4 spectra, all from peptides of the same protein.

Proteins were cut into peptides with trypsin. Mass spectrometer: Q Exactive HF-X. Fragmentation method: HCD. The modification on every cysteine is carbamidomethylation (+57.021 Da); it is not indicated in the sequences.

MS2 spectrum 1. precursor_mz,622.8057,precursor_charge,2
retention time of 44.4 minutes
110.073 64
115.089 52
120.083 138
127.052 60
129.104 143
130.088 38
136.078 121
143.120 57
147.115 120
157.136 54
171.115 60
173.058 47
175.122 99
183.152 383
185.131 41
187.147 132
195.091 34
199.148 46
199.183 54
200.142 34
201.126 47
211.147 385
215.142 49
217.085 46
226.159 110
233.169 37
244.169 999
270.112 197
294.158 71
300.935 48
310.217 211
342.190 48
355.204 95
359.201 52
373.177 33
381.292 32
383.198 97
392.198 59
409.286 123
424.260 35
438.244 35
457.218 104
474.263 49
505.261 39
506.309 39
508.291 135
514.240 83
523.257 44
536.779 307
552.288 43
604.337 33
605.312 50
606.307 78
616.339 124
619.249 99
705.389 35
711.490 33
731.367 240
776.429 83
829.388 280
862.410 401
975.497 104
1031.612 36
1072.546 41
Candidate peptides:
  GDPLMDGSIDPK: confident
Peak annotations:
110.073 64 (?)
115.089 52 (?)
120.083 138 (?)
127.052 60 (?)
129.104 143 (y_1-H2O)
130.088 38 (y_1-NH3)
136.078 121 (?)
143.120 57 (?)
147.115 120 (y_1)
157.136 54 (?)
171.115 60 (?)
173.058 47 (b_2)
175.122 99 (?)
183.152 383 (?)
185.131 41 (?)
187.147 132 (?)
195.091 34 (?)
199.148 46 (?)
199.183 54 (?)
200.142 34 (?)
201.126 47 (?)
211.147 385 (?)
215.142 49 (?)
217.085 46 (?)
226.159 110 (y_2-H2O)
233.169 37 (?)
244.169 999 (y_2)
270.112 197 (b_3)
294.158 71 (?)
300.935 48 (?)
310.217 211 (?)
342.190 48 (int PLM)
355.204 95 (a_4)
359.201 52 (y_3)
373.177 33 (int DGSI)
381.292 32 (?)
383.198 97 (b_4)
392.198 59 (?)
409.286 123 (?)
424.260 35 (?)
438.244 35 (?)
457.218 104 (int DPLM)
474.263 49 (?)
505.261 39 (?)
506.309 39 (?)
508.291 135 (?)
514.240 83 (b_5)
523.257 44 (?)
536.779 307 (y_10++)
552.288 43 (?)
604.337 33 (?)
605.312 50 (?)
606.307 78 (?)
616.339 124 (y_6)
619.249 99 (?)
705.389 35 (?)
711.490 33 (?)
731.367 240 (y_7)
776.429 83 (?)
829.388 280 (?)
862.410 401 (y_8)
975.497 104 (y_9)
1031.612 36 (?)
1072.546 41 (y_10)

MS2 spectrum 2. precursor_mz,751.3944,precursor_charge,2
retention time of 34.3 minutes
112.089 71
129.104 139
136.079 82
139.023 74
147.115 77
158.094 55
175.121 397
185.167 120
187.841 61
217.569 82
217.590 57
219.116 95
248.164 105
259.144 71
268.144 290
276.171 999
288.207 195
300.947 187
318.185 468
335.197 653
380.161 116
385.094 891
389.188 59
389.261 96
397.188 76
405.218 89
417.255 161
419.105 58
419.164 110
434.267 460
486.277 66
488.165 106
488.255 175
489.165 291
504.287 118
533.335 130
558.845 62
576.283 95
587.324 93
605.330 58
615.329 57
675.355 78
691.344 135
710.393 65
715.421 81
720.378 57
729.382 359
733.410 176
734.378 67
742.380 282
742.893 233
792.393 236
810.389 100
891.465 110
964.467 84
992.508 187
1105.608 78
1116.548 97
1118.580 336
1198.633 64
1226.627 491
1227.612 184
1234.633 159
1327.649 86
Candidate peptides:
  (pyro)-QREITVTGTQETR: confident
Peak annotations:
112.089 71 (imm R-NH3)
129.104 139 (?)
136.079 82 (?)
139.023 74 (?)
147.115 77 (?)
158.094 55 (y_1-NH3)
175.121 397 (y_1)
185.167 120 (?)
187.841 61 (?)
217.569 82 (?)
217.590 57 (?)
219.116 95 (?)
248.164 105 (?)
259.144 71 (y_2-NH3)
268.144 290 (b_2)
276.171 999 (y_2)
288.207 195 (?)
300.947 187 (?)
318.185 468 (?)
335.197 653 (?)
380.161 116 (b_3-NH3)
385.094 891 (?)
389.188 59 (?)
389.261 96 (?)
397.188 76 (b_3)
405.218 89 (y_3)
417.255 161 (?)
419.105 58 (?)
419.164 110 (?)
434.267 460 (?)
486.277 66 (?)
488.165 106 (?)
488.255 175 (y_9-NH3++)
489.165 291 (?)
504.287 118 (?)
533.335 130 (?)
558.845 62 (?)
576.283 95 (?)
587.324 93 (?)
605.330 58 (?)
615.329 57 (?)
675.355 78 (?)
691.344 135 (y_6)
710.393 65 (b_6)
715.421 81 (?)
720.378 57 (?)
729.382 359 (?)
733.410 176 (?)
734.378 67 (?)
742.380 282 (p-H2O++)
742.893 233 (?)
792.393 236 (y_7)
810.389 100 (?)
891.465 110 (y_8)
964.467 84 (?)
992.508 187 (y_9)
1105.608 78 (y_10)
1116.548 97 (?)
1118.580 336 (?)
1198.633 64 (?)
1226.627 491 (b_11)
1227.612 184 (?)
1234.633 159 (y_11)
1327.649 86 (b_12)

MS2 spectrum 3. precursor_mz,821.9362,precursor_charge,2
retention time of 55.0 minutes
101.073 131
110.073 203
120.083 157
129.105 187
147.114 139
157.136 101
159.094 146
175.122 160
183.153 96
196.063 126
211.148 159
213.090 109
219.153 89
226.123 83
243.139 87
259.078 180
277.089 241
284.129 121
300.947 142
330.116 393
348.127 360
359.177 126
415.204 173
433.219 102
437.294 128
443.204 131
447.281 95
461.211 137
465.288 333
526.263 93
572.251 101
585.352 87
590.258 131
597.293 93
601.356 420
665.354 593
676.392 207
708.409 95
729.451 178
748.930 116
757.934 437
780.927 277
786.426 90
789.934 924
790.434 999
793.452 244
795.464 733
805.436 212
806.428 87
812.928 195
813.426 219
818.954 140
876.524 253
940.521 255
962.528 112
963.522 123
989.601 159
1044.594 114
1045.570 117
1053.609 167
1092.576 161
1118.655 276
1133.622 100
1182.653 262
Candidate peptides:
  EM(ox)AIELFKPFVM(ox)R: confident
Peak annotations:
101.073 131 (?)
110.073 203 (?)
120.083 157 (imm F)
129.105 187 (?)
147.114 139 (?)
157.136 101 (?)
159.094 146 (?)
175.122 160 (y_1)
183.153 96 (?)
196.063 126 (?)
211.148 159 (?)
213.090 109 (b_2-CH4SO)
219.153 89 (?)
226.123 83 (?)
243.139 87 (?)
259.078 180 (b_2-H2O)
277.089 241 (b_2)
284.129 121 (b_3-CH4SO)
300.947 142 (?)
330.116 393 (b_3-H2O)
348.127 360 (b_3)
359.177 126 (?)
415.204 173 (?)
433.219 102 (a_4)
437.294 128 (?)
443.204 131 (b_4-H2O)
447.281 95 (?)
461.211 137 (b_4)
465.288 333 (?)
526.263 93 (?)
572.251 101 (b_5-H2O)
585.352 87 (?)
590.258 131 (b_5)
597.293 93 (?)
601.356 420 (y_5-CH4SO)
665.354 593 (y_5)
676.392 207 (?)
708.409 95 (?)
729.451 178 (y_6-CH4SO)
748.930 116 (?)
757.934 437 (?)
780.927 277 (?)
786.426 90 (?)
789.934 924 (p-CH4SO++)
790.434 999 (p-CH4SO++ isotope)
793.452 244 (y_6)
795.464 733 (?)
805.436 212 (?)
806.428 87 (?)
812.928 195 (p-H2O++)
813.426 219 (p-NH3++)
818.954 140 (?)
876.524 253 (y_7-CH4SO)
940.521 255 (y_7)
962.528 112 (?)
963.522 123 (?)
989.601 159 (y_8-CH4SO)
1044.594 114 (?)
1045.570 117 (?)
1053.609 167 (y_8)
1092.576 161 (?)
1118.655 276 (y_9-CH4SO)
1133.622 100 (?)
1182.653 262 (y_9)

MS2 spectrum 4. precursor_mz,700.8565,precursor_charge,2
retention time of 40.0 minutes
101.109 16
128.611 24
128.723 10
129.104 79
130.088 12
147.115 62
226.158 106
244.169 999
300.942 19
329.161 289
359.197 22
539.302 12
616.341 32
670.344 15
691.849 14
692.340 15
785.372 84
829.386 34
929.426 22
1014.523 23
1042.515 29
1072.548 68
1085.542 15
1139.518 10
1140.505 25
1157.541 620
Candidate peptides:
  RGDPLMDGSIDPK: confident
Peak annotations:
101.109 16 (imm K)
128.611 24 (?)
128.723 10 (?)
129.104 79 (y_1-H2O)
130.088 12 (y_1-NH3)
147.115 62 (y_1)
226.158 106 (y_2-H2O)
244.169 999 (y_2)
300.942 19 (?)
329.161 289 (b_3)
359.197 22 (y_3)
539.302 12 (b_5)
616.341 32 (y_6)
670.344 15 (b_6)
691.849 14 (p-H2O++)
692.340 15 (p-NH3++)
785.372 84 (b_7)
829.386 34 (?)
929.426 22 (b_9)
1014.523 23 (a_10)
1042.515 29 (b_10)
1072.548 68 (y_10)
1085.542 15 (?)
1139.518 10 (?)
1140.505 25 (b_11-NH3)
1157.541 620 (b_11)

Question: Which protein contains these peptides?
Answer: DNA-directed RNA polymerase subunit beta' (rpoC, P77839, Brochothrix thermosphacta).

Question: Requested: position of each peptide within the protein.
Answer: EMAIELFKPFVMR (360-372), QREITVTGTQETR (988-1000), RGDPLMDGSIDPK (1020-1032), GDPLMDGSIDPK (1021-1032).

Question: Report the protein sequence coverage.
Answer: Coverage: 39 of 1053 residues, 4%.